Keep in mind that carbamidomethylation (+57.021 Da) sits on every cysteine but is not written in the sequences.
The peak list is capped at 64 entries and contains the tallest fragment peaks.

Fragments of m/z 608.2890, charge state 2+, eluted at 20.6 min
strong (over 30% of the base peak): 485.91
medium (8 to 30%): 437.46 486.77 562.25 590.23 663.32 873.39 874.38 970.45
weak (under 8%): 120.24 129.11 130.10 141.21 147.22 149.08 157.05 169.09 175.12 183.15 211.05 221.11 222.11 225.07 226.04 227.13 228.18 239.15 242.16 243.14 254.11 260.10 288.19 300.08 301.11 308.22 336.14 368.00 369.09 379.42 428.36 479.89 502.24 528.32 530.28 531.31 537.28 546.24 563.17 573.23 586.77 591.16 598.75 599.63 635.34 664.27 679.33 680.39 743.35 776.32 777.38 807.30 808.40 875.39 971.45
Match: no peptide assigned

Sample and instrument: Taxon: Homo sapiens. The sample: material: cerebrospinal fluid. Peptides were produced with trypsin as the protease. The spectra come from Orbitrap Fusion Lumos, and fragmentation was by HCD. Expect fragment mass errors of up to 0.5 m/z.